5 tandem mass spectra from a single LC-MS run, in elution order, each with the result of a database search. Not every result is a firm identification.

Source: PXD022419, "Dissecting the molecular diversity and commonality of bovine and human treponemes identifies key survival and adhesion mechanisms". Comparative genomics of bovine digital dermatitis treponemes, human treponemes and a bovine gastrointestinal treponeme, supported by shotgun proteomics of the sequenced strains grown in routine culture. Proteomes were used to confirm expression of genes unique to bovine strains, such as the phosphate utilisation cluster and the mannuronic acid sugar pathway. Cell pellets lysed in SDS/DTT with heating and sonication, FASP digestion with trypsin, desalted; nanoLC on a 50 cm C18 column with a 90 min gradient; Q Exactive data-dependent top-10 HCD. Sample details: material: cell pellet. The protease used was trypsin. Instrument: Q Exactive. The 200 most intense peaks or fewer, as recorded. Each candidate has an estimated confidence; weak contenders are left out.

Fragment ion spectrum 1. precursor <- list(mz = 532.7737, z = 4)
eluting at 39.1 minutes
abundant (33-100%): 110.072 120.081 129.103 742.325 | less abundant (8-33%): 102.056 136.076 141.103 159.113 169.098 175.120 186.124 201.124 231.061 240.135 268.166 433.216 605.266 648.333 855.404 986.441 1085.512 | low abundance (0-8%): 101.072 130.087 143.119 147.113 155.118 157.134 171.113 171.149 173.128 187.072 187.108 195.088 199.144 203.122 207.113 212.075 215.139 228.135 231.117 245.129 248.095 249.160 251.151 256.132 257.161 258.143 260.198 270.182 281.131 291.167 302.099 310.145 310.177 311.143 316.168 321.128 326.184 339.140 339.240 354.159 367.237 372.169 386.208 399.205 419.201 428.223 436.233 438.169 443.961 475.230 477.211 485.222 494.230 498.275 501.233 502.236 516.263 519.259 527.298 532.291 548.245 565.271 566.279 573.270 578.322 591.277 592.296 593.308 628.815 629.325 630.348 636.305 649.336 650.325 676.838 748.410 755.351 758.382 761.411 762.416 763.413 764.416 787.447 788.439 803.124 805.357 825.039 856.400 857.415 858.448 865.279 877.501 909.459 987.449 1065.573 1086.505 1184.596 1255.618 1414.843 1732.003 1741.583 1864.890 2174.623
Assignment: GKADEKFPAVVMLHGN(deam)GSNR, near certain, 98%
Annotated peaks:
y1	175.120
y4	433.216
y5	548.245
y6	605.266
y7	742.325
y8	855.404
y9	986.441
y10	1085.512
y11	1184.596
y12	1255.618
y13²⁺	676.838
b2	186.124
b3	257.161
b5	501.233
b6	629.325
b14²⁺	762.416
y8-H2O²⁺	419.201
y9-NH3²⁺	485.222
b2-NH3	169.098
b3-NH3	240.135
b7-H2O	758.382
b8-H2O²⁺	428.223
b12-NH3²⁺	628.815
AV-CO internal	143.119
AV internal	171.113
VV-CO internal	171.149
AD internal	187.072
HG internal	195.088
VV internal	199.144
VM-CO internal	203.122
VM internal	231.117
FP internal	245.129
LH internal	251.151
EK internal	258.143
PAV internal	268.166
AVV internal	270.182
FPA internal	316.168
PAVV internal	367.237
PAVVM internal	498.275
Imm-E	102.056
Imm-H	110.072
Imm-F	120.081
b5 13C	502.236
y8 13C	856.400
y9 13C	987.449

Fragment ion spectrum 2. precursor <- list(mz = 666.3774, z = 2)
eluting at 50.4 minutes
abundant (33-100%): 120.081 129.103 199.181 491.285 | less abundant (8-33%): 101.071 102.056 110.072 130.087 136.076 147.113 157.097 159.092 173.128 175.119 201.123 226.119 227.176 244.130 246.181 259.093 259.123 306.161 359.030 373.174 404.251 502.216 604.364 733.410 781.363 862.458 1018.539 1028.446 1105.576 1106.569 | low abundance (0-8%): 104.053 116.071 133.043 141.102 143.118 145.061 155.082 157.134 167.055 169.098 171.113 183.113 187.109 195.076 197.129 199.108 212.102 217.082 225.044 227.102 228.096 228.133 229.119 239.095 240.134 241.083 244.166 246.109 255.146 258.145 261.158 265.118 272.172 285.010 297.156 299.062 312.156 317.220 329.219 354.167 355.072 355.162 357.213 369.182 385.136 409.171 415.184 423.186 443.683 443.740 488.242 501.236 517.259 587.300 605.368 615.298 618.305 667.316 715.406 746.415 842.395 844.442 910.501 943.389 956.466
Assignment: LLSGVEQ(deam)ISSAVK, near certain, 99%
Annotated peaks:
y1	147.113
y2	246.181
y3	317.220
y4	404.251
y5	491.285
y6	604.364
y7	733.410
y8	862.458
y10	1018.539
y11	1105.576
b2	227.176
y1-H2O	129.103
y1-NH3	130.087
y7-H2O	715.406
y8-H2O	844.442
b9-H2O	910.501
a2	199.181
SGV-H2O internal	226.119
SSA-H2O internal	228.096
LSG-H2O internal	240.134
SGV internal	244.130
SSA internal	246.109
LSG internal	258.145
LSGV internal	357.213
SGVE internal	373.174
GVEQ(deam) internal	415.184
Imm-E	102.056
y6 13C	605.368

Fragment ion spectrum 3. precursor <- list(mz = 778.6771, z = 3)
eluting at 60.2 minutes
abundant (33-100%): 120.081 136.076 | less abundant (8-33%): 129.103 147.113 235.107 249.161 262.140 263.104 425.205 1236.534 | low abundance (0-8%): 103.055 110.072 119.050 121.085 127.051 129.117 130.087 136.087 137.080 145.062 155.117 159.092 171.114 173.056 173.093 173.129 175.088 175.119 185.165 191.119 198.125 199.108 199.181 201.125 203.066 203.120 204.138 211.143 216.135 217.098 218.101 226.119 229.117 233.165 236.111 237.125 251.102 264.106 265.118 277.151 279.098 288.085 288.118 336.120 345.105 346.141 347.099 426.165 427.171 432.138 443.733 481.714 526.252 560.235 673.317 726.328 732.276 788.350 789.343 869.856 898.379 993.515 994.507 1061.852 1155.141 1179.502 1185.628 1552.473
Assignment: FDYIGN(deam)GDSKGDYIDFTYDK, very likely, 90%
Annotated peaks:
y1	147.113
y2	262.140
y3	425.205
y4	526.252
y5	673.317
y6	788.350
y9	1179.502
y10	1236.534
y12²⁺	726.328
y16²⁺	898.379
b2	263.104
b3	426.165
y1-H2O	129.103
y1-NH3	130.087
a2	235.107
GN(deam)-CO internal	145.062
IG internal	171.114
GN(deam) internal	173.056
SK-H2O internal	198.125
ID-CO internal	201.125
DS internal	203.066
SK internal	216.135
ID internal	229.117
TY-CO internal	237.125
DY-CO internal	251.102
TY internal	265.118
DY internal	279.098
N(deam)GD internal	288.085
GDY internal	336.120
GN(deam)GD internal	345.105
Imm-F	120.081
Imm-Y	136.076
Imm-F 13C	121.085
Imm-Y 13C	137.080
a2 13C	236.111
b2 13C	264.106
b3 13C	427.171

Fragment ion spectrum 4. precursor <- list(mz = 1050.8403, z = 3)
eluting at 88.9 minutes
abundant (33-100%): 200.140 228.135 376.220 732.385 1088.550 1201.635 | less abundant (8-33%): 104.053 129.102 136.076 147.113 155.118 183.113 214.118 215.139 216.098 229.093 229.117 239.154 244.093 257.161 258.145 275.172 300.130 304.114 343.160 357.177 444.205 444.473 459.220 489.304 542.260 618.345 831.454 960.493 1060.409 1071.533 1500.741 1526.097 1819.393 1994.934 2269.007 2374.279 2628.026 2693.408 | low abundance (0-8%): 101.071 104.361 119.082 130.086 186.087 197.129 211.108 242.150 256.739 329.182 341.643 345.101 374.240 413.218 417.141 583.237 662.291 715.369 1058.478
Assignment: NITDSMTEMASGAVQ(deam)INNAIQEVNEITQK, toss-up, 50% / NITDSMTEMASGAVQIN(deam)NAIQEVNEITQK, long shot, 15% / NITDSMTEMASGAVQINNAIQEVNEITQK selected as M+1, long shot, 15% / NITDSMTEMASGAVQINN(deam)AIQEVNEITQK, long shot, 10%
Deamidation and a 13C precursor both add about 1 Da.
Annotated peaks (first sequence):
y1	147.113
y2	275.172
y3	376.220
y4	489.304
y5	618.345
y6	732.385
y7	831.454
y8	960.493
y9	1088.550
y10	1201.635
y13	1500.741
b2	228.135
b3	329.182
b4	444.205
b6	662.291
y1-H2O	129.102
y1-NH3	130.086
y2-H2O	257.161
y2-NH3	258.145
y6-NH3	715.369
y9-NH3	1071.533
b2-NH3	211.108
a2	200.140
NA internal	186.087
IT-H2O internal	197.129
VN internal	214.118
IT internal	215.139
ASG internal	216.098
NN internal	229.093
VQ(deam) internal	229.117
IQ internal	242.150
NE internal	244.093
NNA internal	300.130
TDS internal	304.114
EVN internal	343.160
Q(deam)IN internal	357.177
Imm-Q	101.071
Imm-M	104.053

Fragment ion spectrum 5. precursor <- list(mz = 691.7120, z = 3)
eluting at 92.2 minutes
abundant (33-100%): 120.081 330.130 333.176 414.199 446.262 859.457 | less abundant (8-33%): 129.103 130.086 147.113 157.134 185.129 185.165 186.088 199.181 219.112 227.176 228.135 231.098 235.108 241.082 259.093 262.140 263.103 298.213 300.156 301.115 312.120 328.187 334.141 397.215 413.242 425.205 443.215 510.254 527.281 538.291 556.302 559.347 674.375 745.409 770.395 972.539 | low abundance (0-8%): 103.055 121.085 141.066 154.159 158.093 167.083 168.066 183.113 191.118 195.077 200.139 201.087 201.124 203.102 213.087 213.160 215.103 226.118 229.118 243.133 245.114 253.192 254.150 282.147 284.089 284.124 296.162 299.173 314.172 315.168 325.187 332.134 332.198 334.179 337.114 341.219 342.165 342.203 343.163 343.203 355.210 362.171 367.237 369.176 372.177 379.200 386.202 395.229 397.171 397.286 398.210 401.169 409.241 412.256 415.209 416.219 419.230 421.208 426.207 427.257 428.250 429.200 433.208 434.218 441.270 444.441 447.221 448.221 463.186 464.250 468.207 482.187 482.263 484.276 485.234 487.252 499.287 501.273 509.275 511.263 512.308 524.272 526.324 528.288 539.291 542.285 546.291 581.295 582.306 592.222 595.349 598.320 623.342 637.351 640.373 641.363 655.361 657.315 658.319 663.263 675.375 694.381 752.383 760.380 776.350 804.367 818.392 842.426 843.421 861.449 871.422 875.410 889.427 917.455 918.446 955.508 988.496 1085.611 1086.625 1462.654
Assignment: EEAILVDFALLNADILADK, near certain, 99%
Annotated peaks:
y1	147.113
y2	262.140
y3	333.176
y4	446.262
y5	559.347
y6	674.375
y7	745.409
y8	859.457
y9	972.539
b2	259.093
b3	330.130
b4	443.215
b5	556.302
b6	655.361
b7	770.395
b8	917.455
b9	988.496
y1-H2O	129.103
y1-NH3	130.086
y2-NH3	245.114
y3-H2O	315.168
y4-H2O	428.250
y8-NH3	842.426
y9-NH3	955.508
b2-H2O	241.082
b3-H2O	312.120
b4-H2O	425.205
b5-H2O	538.291
b6-H2O	637.351
b7-H2O	752.383
a2	231.098
AI-CO internal	157.134
NA-CO internal	158.093
AI internal	185.129
LV-CO internal	185.165
NA internal	186.088
FA-CO internal	191.118
IL-CO internal	199.181
LN-CO internal	200.139
EA internal	201.087
DI-CO internal	201.124
LV internal	213.160
VD internal	215.103
FA internal	219.112
IL internal	227.176
LN internal	228.135
DI internal	229.118
DF-CO internal	235.108
DF internal	263.103
EAI-H2O internal	296.162
AIL internal	298.213
LNA internal	299.173
ADI internal	300.156
NAD internal	301.115
EAI internal	314.172
LVD internal	328.187
FAL internal	332.198
DFA internal	334.141
LLN internal	341.219
DIL internal	342.203
VDF internal	362.171
ALLN internal	412.256
ADIL internal	413.242
LNAD internal	414.199
EAIL internal	427.257
VDFA internal	433.208
ILVD internal	441.270
Imm-F	120.081
Imm-F 13C	121.085
y3 13C	334.179
DIL internal 13C	343.203
b4-H2O 13C	426.207
b5-H2O 13C	539.291
y6 13C	675.375